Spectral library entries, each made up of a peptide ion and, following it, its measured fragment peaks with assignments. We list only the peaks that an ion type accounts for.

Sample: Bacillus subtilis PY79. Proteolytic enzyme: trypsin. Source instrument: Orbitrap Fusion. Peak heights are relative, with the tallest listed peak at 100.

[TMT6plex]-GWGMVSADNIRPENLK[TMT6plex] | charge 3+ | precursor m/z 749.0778
> 159.092 <12.1> Imm-W
> 230.170 <100.0> whole tag
> 259.197 <6.6> a1
> 287.192 <24.7> b1
> 341.146 <6.1> int(PEN)
> 376.276 <38.3> y1
> 445.277 <18.9> a2
> 473.272 <13.4> b2
> 489.361 <11.3> y2
> 530.293 <21.7> b3
> 603.405 <18.7> y3
> 633.340 <16.6> a4
> 661.335 <46.7> b4
> 732.405 <6.8> a5
> 743.419 <13.4> y11++
> 760.403 <33.9> b5
> 829.427 <5.0> b6-H2O
> 829.501 <78.8> y5
> 847.435 <17.4> b6
> 900.461 <5.5> b7-H2O
> 918.471 <8.6> b7
> 968.573 <24.3> y6-NH3
> 1033.501 <47.6> b8
> 1147.543 <26.0> b9
> 1212.728 <66.5> y8
> 1260.626 <6.3> b10
> 1416.736 <15.1> b11
> 1485.824 <9.0> y11
> 1584.892 <15.1> y12
> 1614.827 <12.0> a13
> 1642.831 <5.8> b13
> 1756.869 <10.2> b14
> 1772.956 <26.4> y14
> 1959.037 <10.8> y15
Estimated confidence: firm

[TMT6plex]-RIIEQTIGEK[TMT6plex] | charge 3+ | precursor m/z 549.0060
> 230.170 <40.0> whole tag
> 376.276 <35.3> y1
> 386.272 <12.4> b1
> 471.360 <4.6> a2
> 482.330 <13.3> b2-NH3
> 505.320 <11.4> y2
> 562.341 <90.7> y3
> 584.446 <8.2> a3
> 595.415 <17.4> b3-NH3
> 612.442 <5.3> b3
> 675.426 <23.2> y4
> 713.490 <22.0> a4
> 724.459 <19.8> b4-NH3
> 741.485 <37.6> b4
> 776.473 <11.1> y5
> 841.548 <25.3> a5
> 869.542 <100.0> b5
> 942.596 <48.9> a6
> 952.580 <24.1> b6-H2O
> 970.591 <33.1> b6
> 1140.698 <8.3> b8
> 1269.737 <9.2> b9
> 1645.011 <41.4> precursor
> 1646.014 <54.7> precursor iso1
Estimated confidence: firm